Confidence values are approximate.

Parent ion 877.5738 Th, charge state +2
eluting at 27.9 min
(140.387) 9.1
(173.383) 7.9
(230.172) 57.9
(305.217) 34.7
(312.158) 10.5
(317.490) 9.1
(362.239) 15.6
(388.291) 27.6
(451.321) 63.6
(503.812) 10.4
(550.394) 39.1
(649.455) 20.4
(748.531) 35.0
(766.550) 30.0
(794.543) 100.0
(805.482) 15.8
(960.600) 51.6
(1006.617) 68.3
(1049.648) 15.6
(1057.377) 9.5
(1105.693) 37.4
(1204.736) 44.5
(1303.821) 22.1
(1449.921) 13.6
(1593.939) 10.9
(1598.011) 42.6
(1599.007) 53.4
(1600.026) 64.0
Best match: [TMTpro]-GK[TMTpro]PDVVVK[TMTpro], probability 99%
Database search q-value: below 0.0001; Protein: Acetyl-CoA acetyltransferase, mitochondrial (Acat1, Q8QZT1); Protein positions: 241-248; Organism: Mus musculus
Fragment ions: 305.217 (whole tag) | 362.239 (b1) | 451.321 (y1) | 503.812 (b4^2) | 550.394 (y2) | 649.455 (y3) | 748.531 (y4) | 766.550 (a2) | 794.543 (b2) | 960.600 (y6) | 1006.617 (b4) | 1105.693 (b5) | 1204.736 (b6) | 1303.821 (b7)

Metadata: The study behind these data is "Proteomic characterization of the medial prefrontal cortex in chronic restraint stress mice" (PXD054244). The biological material was derived from Mus musculus. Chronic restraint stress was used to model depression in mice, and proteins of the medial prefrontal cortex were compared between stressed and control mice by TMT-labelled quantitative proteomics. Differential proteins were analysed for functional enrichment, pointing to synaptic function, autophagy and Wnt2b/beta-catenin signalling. Sample details: material: medial prefrontal cortex. Proteins were proteolysed with trypsin. Spectra were acquired on Orbitrap Fusion Lumos.